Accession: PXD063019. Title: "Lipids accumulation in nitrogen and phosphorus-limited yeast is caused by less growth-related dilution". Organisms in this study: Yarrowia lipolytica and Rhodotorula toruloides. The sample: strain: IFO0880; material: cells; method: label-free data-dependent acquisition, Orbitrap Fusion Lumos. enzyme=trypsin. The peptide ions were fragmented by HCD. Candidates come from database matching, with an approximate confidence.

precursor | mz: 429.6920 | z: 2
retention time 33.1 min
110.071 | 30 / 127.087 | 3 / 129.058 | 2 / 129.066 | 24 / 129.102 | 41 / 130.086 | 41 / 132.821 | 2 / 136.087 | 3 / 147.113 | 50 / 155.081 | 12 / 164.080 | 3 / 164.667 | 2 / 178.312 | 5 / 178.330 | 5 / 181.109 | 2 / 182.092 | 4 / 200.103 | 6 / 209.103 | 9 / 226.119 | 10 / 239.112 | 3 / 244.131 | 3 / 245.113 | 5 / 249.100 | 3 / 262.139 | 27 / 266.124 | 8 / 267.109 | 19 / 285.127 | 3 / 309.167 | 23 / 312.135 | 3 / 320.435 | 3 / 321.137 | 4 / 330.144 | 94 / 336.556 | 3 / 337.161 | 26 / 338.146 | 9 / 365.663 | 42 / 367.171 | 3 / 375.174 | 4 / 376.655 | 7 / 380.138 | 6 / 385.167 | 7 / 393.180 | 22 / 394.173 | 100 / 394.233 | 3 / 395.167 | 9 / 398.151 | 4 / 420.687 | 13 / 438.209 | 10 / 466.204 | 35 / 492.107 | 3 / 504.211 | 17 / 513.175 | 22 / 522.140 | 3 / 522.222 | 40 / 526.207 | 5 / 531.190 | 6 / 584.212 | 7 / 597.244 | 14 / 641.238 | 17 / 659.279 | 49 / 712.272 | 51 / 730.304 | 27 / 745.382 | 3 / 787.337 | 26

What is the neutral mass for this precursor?
857.369 Da; that is (m/z − 1.00728) times 2.

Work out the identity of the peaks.
147.113 = y(1) +K | 262.139 = y(2) +D | 393.180 = y(3) +M | 522.222 = y(4) +E | 659.279 = y(5) +H | 330.144 = y(5)++ | 365.663 = y(6)++ +A | 787.337 = y(7) +G | 394.173 = y(7)++ | 129.066 = b(2) +AG | 200.103 = b(3) +A | 337.161 = b(4) +H | 466.204 = b(5) +E | 597.244 = b(6) +M | 712.272 = b(7) +D | 129.102 = y(1)-H2O | 130.086 = y(1)-NH3 | 244.131 = y(2)-H2O | 245.113 = y(2)-NH3 | 504.211 = y(4)-H2O | 321.137 = y(5)-H2O++ | 385.167 = y(7)-H2O++ | 182.092 = b(3)-H2O | 309.167 = a(4) | 438.209 = a(5) | 420.687 = parent-H2O++ | 181.109 = int AH-CO | 209.103 = int AH | 239.112 = int HE-CO | 249.100 = int HE-H2O | 266.124 = int GAH | 267.109 = int HE | 338.146 = int AHE | 380.138 = int HEM-H2O | 395.167 = int GAHE | 398.151 = int HEM | 513.175 = int HEMD | 110.071 = immonium H

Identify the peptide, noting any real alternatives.
AGAHEMDK, confident, 99%

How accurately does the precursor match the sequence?
The error is -0.8 ppm, given a calculated m/z of 429.6924.

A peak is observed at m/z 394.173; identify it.
m/z 394.173 is y(7)++: the last 7 residues (GAHEMDK), charge 2+.